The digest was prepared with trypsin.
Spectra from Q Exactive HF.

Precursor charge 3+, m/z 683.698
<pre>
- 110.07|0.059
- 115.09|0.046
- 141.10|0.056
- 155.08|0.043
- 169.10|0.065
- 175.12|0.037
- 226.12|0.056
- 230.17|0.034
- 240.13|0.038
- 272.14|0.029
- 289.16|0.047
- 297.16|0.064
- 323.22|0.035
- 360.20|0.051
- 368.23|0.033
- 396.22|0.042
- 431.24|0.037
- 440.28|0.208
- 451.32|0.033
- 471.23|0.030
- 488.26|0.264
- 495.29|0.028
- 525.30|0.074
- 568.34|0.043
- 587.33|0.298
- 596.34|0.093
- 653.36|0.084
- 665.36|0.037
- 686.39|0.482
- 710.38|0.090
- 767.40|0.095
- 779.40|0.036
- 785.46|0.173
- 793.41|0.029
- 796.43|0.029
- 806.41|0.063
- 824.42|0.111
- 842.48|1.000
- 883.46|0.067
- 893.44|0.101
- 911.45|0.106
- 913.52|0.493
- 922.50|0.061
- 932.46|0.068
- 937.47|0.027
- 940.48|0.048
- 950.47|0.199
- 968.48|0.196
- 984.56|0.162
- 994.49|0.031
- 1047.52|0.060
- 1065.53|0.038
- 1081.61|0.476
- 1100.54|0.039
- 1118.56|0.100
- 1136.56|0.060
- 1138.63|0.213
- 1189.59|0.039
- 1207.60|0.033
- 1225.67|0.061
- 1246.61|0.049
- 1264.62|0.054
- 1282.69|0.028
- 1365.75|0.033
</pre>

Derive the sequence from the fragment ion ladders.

Given a precursor m/z of 683.698 and a charge of 3+, the neutral mass equals 2048.072 Da.

For the y series, read from the C-terminus and start from water plus a proton (19.018):
y1 175.12: +156.10 = R
y ion 289.16: +114.04 = maybe N, or G + G
y ion 360.20: +71.04 = A
y ion 431.24: +71.04 = A
y ion 488.26: +57.02 = G
y ion 587.33: +99.07 = V
y ion 686.39: +99.06 = V
y ion 785.46: +99.07 = V
y ion 842.48: +57.02 = G
y ion 913.52: +71.04 = A
y ion 984.56: +71.04 = A
y ion 1081.61: +97.05 = P
y ion 1138.63: +57.02 = G
y ion 1225.67: +87.04 = S
y ion 1282.69: +57.02 = G
Intact peptide (MH+) less the final y ion: 766.39 = a stretch of undetermined residues

b ladder, starting at 1.007 for a proton, read from the N-terminus:
b2 525.30: +524.29 = possibly G + Y, after taking off the terminal +304.21
b3 596.34: +71.04 = A
b4 653.36: +57.02 = G
b5 710.38: +57.02 = G
b6 767.40: +57.02 = G
b7 824.42: +57.02 = G
b8 911.45: +87.03 = S
b9 968.48: +57.03 = G
b10 1065.53: +97.05 = P
b11 1136.56: +71.03 = A
b12 1207.60: +71.04 = A
b13 1264.62: +57.02 = G

Sequence with mass gaps: {524.29}AGGGGSGPAAGVVVGAA{114.04}R.

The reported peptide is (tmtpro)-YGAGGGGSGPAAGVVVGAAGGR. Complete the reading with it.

(tmtpro)-YG weighs 524.292, for the gap of 524.29.
GG weighs 114.043, for the gap of 114.04.
Total: 2048.072 Da calculated, 2048.072 Da from the precursor.

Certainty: near certain
Identified fragments:
m/z 141.10: int. PA-CO
m/z 155.08: int. GP
m/z 169.10: int. PA
m/z 175.12: y1
m/z 226.12: int. GPA
m/z 240.13: int. PAA
m/z 272.14: y3-NH3
m/z 289.16: y3
m/z 297.16: int. GPAA
m/z 360.20: y4
m/z 396.22: int. PAAGV
m/z 431.24: y5
m/z 440.28: a1
m/z 471.23: y6-NH3
m/z 488.26: y6
m/z 495.29: int. PAAGVV
m/z 525.30: b2
m/z 568.34: a3
m/z 587.33: y7
m/z 596.34: b3
m/z 653.36: b4
m/z 686.39: y8
m/z 710.38: b5
m/z 767.40: b6
m/z 785.46: y9
m/z 796.43: a7
m/z 806.41: b7-H2O
m/z 824.42: b7
m/z 842.48: y10
m/z 883.46: a8
m/z 893.44: b8-H2O
m/z 911.45: b8
m/z 913.52: y11
m/z 940.48: a9
m/z 950.47: b9-H2O
m/z 968.48: b9
m/z 984.56: y12
m/z 1047.52: b10-H2O
m/z 1065.53: b10
m/z 1081.61: y13
m/z 1118.56: b11-H2O
m/z 1136.56: b11
m/z 1138.63: y14
m/z 1189.59: b12-H2O
m/z 1207.60: b12
m/z 1225.67: y15
m/z 1246.61: b13-H2O
m/z 1264.62: b13
m/z 1282.69: y16